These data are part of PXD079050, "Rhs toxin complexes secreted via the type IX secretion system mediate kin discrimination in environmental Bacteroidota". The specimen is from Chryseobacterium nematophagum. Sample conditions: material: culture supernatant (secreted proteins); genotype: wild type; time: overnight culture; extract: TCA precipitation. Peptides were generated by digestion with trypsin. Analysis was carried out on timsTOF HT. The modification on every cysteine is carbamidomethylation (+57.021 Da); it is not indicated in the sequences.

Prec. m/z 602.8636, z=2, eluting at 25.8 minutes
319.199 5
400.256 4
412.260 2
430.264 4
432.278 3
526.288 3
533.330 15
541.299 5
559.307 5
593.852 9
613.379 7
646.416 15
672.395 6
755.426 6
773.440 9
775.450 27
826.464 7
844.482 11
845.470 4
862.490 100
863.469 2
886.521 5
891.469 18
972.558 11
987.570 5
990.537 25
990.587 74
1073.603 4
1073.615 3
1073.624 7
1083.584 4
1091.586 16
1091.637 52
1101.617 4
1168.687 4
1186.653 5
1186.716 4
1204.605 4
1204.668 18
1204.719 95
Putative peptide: ITKSELTLTAK - high, 99%
Mods: none
Elemental formula: C53H97N13O18
Monoisotopic mass: 1203.7075 Da
Bond coverage: 9 of 10
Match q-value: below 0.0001
Peaks accounted for:
319.199 5 y3
400.256 4 unknown
412.260 2 b4-H2O
430.264 4 b4
432.278 3 y4
526.288 3 unknown
533.330 15 y5
541.299 5 b5-H2O
559.307 5 b5
593.852 9 parent-H2O^2
613.379 7 unknown
646.416 15 y6
672.395 6 b6
755.426 6 b7-H2O
773.440 9 b7
775.450 27 y7
826.464 7 unknown
844.482 11 y8-H2O
845.470 4 y8-NH3
862.490 100 y8
863.469 2 unknown
886.521 5 b8
891.469 18 unknown
972.558 11 y9-H2O
987.570 5 b9
990.537 25 unknown
990.587 74 y9
1073.603 4 unknown
1073.615 3 unknown
1073.624 7 y10-H2O
1083.584 4 unknown
1091.586 16 unknown
1091.637 52 y10
1101.617 4 unknown
1168.687 4 unknown
1186.653 5 unknown
1186.716 4 unknown
1204.605 4 unknown
1204.668 18 unknown
1204.719 95 parent
Probable second peptide in the scan: ITVDYGRPGVK, charge 2, m/z 602.84; its peaks: 400.256 -> y4, 613.379 -> y6, 891.469 -> y8, 990.537 -> y9, 1091.586 -> y10